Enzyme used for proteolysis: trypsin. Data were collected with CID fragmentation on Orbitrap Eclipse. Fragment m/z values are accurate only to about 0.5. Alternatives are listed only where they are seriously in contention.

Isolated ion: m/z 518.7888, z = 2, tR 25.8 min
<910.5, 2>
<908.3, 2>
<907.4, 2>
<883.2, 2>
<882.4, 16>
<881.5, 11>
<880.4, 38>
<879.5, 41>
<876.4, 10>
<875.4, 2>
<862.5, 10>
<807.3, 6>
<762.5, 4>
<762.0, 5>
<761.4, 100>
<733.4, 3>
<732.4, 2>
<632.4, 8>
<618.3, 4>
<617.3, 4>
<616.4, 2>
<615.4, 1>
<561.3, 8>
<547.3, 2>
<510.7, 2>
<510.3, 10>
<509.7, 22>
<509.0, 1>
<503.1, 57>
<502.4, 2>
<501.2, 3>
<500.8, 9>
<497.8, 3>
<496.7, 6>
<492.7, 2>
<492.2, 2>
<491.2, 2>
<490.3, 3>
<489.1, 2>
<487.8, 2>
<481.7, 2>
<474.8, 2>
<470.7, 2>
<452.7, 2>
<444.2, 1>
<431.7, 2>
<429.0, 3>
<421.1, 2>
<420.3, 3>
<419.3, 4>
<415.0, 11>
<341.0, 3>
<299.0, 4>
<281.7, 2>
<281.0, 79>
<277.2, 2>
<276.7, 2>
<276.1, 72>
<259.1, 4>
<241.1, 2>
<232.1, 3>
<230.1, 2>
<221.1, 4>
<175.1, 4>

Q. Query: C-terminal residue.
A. Residue: arginine (R).

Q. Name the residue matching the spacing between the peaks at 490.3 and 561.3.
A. Gap: 71.0 | Match: alanine (A) | Residue mass: 71.0

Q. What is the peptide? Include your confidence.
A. [TMTpro]-NAAAETR [0.99]

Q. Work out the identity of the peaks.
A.
* 175.1 = y1
* 276.1 = y2
* 419.3 = b1
* 490.3 = b2
* 561.3 = b3
* 632.4 = b4
* 761.4 = b5
* 862.5 = b6
* 259.1 = y2-NH3
* 733.4 = a5
* 509.7 = precursor-H2O^2

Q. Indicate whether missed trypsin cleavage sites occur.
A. None.

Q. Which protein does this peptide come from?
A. Uncharacterized protein (KY5_4294, A0A291QCG2), residues 18 to 24.

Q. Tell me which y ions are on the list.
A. y1 and y2.